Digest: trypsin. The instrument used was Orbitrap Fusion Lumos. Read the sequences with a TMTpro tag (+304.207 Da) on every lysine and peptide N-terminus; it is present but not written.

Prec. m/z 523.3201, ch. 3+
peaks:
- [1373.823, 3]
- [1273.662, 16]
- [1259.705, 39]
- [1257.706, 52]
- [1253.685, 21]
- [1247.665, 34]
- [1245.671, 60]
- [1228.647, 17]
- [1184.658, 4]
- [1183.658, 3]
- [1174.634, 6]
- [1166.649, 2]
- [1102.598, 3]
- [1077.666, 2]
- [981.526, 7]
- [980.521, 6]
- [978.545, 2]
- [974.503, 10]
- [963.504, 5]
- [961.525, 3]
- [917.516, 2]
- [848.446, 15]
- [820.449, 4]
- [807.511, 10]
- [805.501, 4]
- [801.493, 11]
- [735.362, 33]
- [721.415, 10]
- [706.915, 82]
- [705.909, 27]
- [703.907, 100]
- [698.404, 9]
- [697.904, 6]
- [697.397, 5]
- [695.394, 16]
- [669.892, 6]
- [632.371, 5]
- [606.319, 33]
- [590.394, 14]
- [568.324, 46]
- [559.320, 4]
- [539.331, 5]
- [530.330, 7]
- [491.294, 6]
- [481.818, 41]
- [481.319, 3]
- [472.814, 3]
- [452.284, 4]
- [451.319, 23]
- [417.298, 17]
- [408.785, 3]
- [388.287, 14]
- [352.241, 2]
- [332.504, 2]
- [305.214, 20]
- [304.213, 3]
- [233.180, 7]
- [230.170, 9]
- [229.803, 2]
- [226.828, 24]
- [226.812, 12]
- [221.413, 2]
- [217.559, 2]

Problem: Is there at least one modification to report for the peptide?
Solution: None to report.

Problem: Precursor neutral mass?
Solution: Using (m/z − 1.00728) × 3, the mass is 1566.938 Da.

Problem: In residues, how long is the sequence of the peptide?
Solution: 7 residues.

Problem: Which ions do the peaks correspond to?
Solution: 304.213 is y2^2 | 305.214 is tag ion | 352.241 is y3-NH3^2 | 408.785 is y4-NH3^2 | 417.298 is y4^2 | 451.319 is y1 | 472.814 is y5-H2O^2 | 481.818 is y5^2 | 491.294 is b1 | 530.330 is y6-H2O^2 | 539.331 is y6^2 | 559.320 is b6^2 | 590.394 is y2-NH3 | 606.319 is b2 | 735.362 is b3 | 820.449 is a4 | 848.446 is b4 | 961.525 is b5 | 1077.666 is y6

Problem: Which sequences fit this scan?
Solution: WDELLRK (confidence 0.99)

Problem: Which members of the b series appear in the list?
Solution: b1, b2, b3, b4, b5 and b6.

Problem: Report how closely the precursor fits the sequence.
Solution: Expected m/z 523.3199; deviation +0.4 ppm.

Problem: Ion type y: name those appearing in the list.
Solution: y1, y2, y4, y5 and y6.

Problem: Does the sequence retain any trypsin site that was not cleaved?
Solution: Missed sites: 1, after R6.